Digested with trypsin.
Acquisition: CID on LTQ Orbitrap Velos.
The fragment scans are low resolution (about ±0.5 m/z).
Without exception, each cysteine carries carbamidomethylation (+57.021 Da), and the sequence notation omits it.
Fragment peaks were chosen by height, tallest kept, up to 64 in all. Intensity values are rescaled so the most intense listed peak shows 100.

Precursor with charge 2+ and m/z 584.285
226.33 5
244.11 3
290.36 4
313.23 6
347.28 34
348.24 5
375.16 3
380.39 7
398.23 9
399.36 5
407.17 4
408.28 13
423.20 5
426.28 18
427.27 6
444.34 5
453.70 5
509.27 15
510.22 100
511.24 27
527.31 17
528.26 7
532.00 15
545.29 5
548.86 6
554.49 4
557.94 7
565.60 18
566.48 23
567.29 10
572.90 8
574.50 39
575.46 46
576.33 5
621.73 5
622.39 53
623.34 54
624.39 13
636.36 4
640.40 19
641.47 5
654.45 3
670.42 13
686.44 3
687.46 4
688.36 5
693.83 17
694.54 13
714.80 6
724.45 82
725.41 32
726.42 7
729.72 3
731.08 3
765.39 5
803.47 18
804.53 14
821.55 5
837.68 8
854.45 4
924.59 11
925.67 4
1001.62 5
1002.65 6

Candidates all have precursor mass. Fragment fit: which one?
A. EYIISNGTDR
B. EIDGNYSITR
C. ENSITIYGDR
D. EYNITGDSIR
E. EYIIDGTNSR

The answer is C. A count of matched b and y ions gives 1 for A, 1 for B, 11 for C, 3 for D and 0 for E.

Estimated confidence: high
Matched peaks: 290.36 [y2], 347.28 [y3], 510.22 [y4], 623.34 [y5], 724.45 [y6], 924.59 [y8], 244.11 [b2], 444.34 [b4], 545.29 [b5], 821.55 [b7], 313.23 [b3-H2O], 426.28 [b4-H2O], 527.31 [b5-H2O], 640.40 [b6-H2O], 803.47 [b7-H2O], 575.46 [parent-H2O^2], 511.24 [y4+i], 624.39 [y5+i], 725.41 [y6+i], 925.67 [y8+i]